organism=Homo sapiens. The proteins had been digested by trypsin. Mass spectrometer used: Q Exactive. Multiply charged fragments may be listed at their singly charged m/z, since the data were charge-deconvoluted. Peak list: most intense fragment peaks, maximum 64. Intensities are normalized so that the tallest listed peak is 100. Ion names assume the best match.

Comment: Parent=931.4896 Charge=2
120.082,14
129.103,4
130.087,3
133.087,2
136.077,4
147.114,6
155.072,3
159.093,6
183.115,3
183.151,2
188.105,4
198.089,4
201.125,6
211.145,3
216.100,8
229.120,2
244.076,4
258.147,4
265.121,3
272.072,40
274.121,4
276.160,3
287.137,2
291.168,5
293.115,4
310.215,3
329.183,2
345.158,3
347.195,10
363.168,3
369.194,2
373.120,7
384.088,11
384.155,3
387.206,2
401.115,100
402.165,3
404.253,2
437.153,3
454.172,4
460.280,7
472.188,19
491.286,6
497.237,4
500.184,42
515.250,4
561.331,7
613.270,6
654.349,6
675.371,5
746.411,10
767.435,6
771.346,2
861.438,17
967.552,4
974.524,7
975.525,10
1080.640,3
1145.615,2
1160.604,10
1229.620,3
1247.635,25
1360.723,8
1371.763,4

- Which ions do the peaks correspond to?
  y1 147.114
y3 291.168
y4 404.253
y5 491.286
y6 654.349
y7 767.435
y9 967.552
y10 1080.640
y13 1371.763
b2 216.100
b3 363.168
y1-H2O 129.103
y1-NH3 130.087
b2-H2O 198.089
b3-H2O 345.158
a2 188.105
imm. F 120.082
imm. Y 136.077

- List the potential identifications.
  NTFQSGFLSILYSIGSK 99%

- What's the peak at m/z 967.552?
  m/z 967.552, ion y9, the last 9 residues (SILYSIGSK), charge 1+.

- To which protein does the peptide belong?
  Cilia- and flagella-associated protein 20 (CFAP20, Q9Y6A4), residues 4 to 20.

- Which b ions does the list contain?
  b2 and b3.

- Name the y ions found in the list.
  y1, y3, y4, y5, y6, y7, y9, y10 and y13.